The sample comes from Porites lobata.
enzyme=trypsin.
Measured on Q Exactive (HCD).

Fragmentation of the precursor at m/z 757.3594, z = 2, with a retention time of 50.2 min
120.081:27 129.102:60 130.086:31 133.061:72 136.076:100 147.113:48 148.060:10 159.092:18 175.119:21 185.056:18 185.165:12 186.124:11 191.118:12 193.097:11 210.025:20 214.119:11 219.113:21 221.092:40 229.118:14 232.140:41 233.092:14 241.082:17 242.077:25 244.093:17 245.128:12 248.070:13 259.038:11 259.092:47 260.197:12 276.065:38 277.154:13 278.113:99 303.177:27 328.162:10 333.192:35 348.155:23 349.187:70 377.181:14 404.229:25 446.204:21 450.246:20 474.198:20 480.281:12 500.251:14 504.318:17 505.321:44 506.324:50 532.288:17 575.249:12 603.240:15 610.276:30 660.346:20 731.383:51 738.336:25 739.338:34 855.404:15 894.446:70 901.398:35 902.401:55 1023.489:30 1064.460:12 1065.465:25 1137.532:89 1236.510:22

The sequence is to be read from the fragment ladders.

Since the precursor at m/z 757.3594 has charge 2+, its neutral mass is 1512.704 Da.

Starting from water plus a proton (19.018), the y series reads from the C-terminus:
y1 147.113: +128.095 = K
y2 333.192: +186.079 = W
y3 404.229: +71.037 = A
y4 532.288: +128.059 = Q
y5 660.346: +128.058 = Q
y6 731.383: +71.037 = A
y7 894.446: +163.063 = Y
y8 1023.489: +129.043 = E
y9 1137.532: +114.043 = N
From: last y ion; to: whole peptide (MH+); difference: 376.18 = an open gap

The b ions, taken from the N-terminus, build up from a proton (1.007):
b2 221.092: +220.085 = possibly G + Y (order not shown)
b3 278.113: +57.021 = G
b4 377.181: +99.068 = V

Sequence with mass gaps: (220.085 Da)GVNEYAQQAWK.

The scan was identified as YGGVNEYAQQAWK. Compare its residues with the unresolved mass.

- YG: calculated 220.085, observed 220.085
Calculated mass 1512.700 Da; observed 1512.704 Da.

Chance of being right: 99%
Assigned peaks: 147.113 (y1), 333.192 (y2), 404.229 (y3), 532.288 (y4), 660.346 (y5), 731.383 (y6), 894.446 (y7), 1023.489 (y8), 1137.532 (y9), 221.092 (b2), 278.113 (b3), 377.181 (b4), 129.102 (y1-H2O), 130.086 (y1-NH3), 474.198 (b5-NH3), 603.240 (b6-NH3), 193.097 (a2), 349.187 (a4), 214.119 (internal-GGV), 328.162 (internal-AQQ), 136.076 (Imm-Y), 159.092 (Imm-W)